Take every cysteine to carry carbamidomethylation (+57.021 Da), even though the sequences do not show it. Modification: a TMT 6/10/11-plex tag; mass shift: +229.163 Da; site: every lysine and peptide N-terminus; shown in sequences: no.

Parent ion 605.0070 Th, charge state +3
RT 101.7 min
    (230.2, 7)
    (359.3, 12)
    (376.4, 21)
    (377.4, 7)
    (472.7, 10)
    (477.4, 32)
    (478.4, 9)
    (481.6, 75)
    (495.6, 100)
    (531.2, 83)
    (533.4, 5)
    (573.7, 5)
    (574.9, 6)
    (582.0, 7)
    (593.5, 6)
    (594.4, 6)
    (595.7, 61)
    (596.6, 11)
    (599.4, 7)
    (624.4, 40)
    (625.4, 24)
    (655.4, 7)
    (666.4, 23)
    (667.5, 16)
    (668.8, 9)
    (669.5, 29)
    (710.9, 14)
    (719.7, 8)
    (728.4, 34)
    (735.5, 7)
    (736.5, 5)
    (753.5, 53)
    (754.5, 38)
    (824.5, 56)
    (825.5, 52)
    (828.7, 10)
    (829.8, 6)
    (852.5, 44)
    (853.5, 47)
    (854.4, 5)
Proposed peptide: EPPLWHAEFTK, high
Neutral mass: 1811.999 Da | Residues the ladder does not order: P2-L4
Fragment matches: 376.4 (y1); 477.4 (y2); 624.4 (y3); 753.5 (y4); 824.5 (y5); 481.6 (y6²⁺); 359.3 (b1); 666.4 (b4); 852.5 (b5); 495.6 (b6²⁺); 531.2 (b7²⁺); 595.7 (b8²⁺); 668.8 (b9²⁺); 735.5 (y4-H2O); 478.4 (y2 13C)

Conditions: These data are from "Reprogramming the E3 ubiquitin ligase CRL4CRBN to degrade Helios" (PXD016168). Origin (species): Homo sapiens. The sample: run type: fraction series; strain: Jurkat; material: cells; health: T-cell acute lymphoblastic leukemia cell line; time: 4 hours; tmt channels: vehicle (DMSO) x3, ALV1 1 µM, ALV2 1 µM; fraction: 3. The digestion used trypsin. Fragmentation: CID; instrument: Orbitrap Fusion Lumos. Low-resolution MS/MS; allow 0.5 m/z on fragment masses.